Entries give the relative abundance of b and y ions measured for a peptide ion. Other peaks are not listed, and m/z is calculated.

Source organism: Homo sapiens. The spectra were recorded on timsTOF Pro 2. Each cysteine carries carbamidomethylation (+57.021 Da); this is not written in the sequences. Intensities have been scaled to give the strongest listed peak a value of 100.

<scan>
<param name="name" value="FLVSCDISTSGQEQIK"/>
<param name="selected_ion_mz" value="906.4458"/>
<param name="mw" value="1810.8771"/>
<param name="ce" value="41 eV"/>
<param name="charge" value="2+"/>
<productMz>261.160 360.228 388.255 447.260 645.357 702.378 722.318 789.410 835.402 890.458 922.434 977.490 1023.482 1090.574 1110.514 1205.601 1295.594 1452.663 1551.732</productMz>
<RelativeIntensity>43 40 40 100 81 47 30 75 38 57 60 44 85 35 63 30 54 50 37</RelativeIntensity>
<ann>"b2" "b3" "y3" "b4" "y5" "y6" "b6" "y7" "b7" "y8" "b8" "y9" "b9" "y10" "b10" "y11" "b12" "y13" "y14"</ann>
</scan>

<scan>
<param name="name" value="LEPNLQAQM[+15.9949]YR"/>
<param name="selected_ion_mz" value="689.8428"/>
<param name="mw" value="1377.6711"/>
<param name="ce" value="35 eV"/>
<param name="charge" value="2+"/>
<productMz>338.182 567.314 684.313 812.372 925.456 1039.499 1136.552</productMz>
<RelativeIntensity>80 80 91 86 60 37 100</RelativeIntensity>
<ann>"y2" "b5" "y5" "y6" "y7" "y8" "y9"</ann>
</scan>

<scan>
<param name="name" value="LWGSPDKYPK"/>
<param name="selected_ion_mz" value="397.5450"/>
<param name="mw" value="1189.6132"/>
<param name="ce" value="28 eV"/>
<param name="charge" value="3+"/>
<productMz>244.166 300.171 374.205 407.229 417.721 446.232 535.324 650.351 747.404 834.436 891.457</productMz>
<RelativeIntensity>64 40 100 51 74 28 53 40 47 64 52</RelativeIntensity>
<ann>"y2" "b2" "y6^2" "y3" "y7^2" "y8^2" "y4" "y5" "y6" "y7" "y8"</ann>
</scan>

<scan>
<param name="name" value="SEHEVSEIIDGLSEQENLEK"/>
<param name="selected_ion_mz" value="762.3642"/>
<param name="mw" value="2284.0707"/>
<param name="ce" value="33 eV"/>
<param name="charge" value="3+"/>
<productMz>380.695 483.183 503.282 512.751 545.275 570.264 573.786 582.252 598.775 631.299 632.325 655.317 669.284 687.841 698.833 760.384 798.326 827.384 889.426 891.905 911.411 976.458 1005.469 1024.495 1089.542 1139.521 1146.564 1196.543 1261.591 1309.627 1374.675</productMz>
<RelativeIntensity>65 31 35 48 51 53 23 41 53 74 39 100 39 48 54 52 12 4 32 27 39 17 54 30 39 37 26 38 25 25 17</RelativeIntensity>
<ann>"y6^2" "b4" "y4" "b9^2" "y9^2" "b10^2" "y10^2" "b5" "b11^2" "y11^2" "y5" "b12^2" "b6" "y12^2" "b13^2" "y6" "b7" "b15^2" "y7" "b16^2" "b8" "y8" "b18^2" "b9" "y9" "b10" "y10" "b11" "y11" "b12" "y12"</ann>
</scan>